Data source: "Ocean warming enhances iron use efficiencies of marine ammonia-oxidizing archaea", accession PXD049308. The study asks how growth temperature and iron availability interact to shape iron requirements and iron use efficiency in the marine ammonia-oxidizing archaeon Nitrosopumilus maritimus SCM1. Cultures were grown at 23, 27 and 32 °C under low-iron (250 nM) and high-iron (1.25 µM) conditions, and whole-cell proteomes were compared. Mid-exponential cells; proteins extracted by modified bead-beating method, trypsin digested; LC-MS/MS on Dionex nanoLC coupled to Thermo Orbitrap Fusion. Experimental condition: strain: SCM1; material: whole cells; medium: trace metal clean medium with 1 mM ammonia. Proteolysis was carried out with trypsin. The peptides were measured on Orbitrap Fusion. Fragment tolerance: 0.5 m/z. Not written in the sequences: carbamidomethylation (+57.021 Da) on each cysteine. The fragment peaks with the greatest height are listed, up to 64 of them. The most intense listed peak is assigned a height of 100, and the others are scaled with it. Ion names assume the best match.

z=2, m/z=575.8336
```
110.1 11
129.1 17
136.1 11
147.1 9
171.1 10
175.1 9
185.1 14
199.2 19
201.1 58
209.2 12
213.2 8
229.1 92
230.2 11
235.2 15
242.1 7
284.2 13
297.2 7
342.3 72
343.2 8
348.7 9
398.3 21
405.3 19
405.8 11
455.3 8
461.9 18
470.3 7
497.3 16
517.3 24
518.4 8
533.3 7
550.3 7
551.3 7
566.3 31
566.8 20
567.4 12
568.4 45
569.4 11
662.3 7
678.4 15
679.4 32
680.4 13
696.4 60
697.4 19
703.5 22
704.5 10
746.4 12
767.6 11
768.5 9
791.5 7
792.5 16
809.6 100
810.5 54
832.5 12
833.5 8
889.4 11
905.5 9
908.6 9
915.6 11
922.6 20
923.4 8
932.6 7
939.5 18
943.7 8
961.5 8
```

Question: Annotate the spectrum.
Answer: 147.1 [y1 +K]; 284.2 [y2 +H]; 398.3 [y3 +N]; 497.3 [y4 +V]; 568.4 [y5 +A]; 696.4 [y6 +Q]; 348.7 [y6++]; 809.6 [y7 +I]; 405.3 [y7++]; 922.6 [y8 +I]; 461.9 [y8++]; 229.1 [b2 +DL]; 342.3 [b3 +I]; 455.3 [b4 +I]; 129.1 [y1-H2O]; 550.3 [y5-H2O]; 551.3 [y5-NH3]; 679.4 [y6-NH3]; 791.5 [y7-H2O]; 792.5 [y7-NH3]; 905.5 [y8-NH3]; 201.1 [a2]; 566.8 [prec-H2O++]; 110.1 [imm(H)]; 569.4 [y5 13C]; 680.4 [y6-NH3 13C]; 697.4 [y6 13C]; 810.5 [y7 13C]; 923.4 [y8 13C]

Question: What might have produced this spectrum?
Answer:
1. DLIIQAVNHK, probability 99%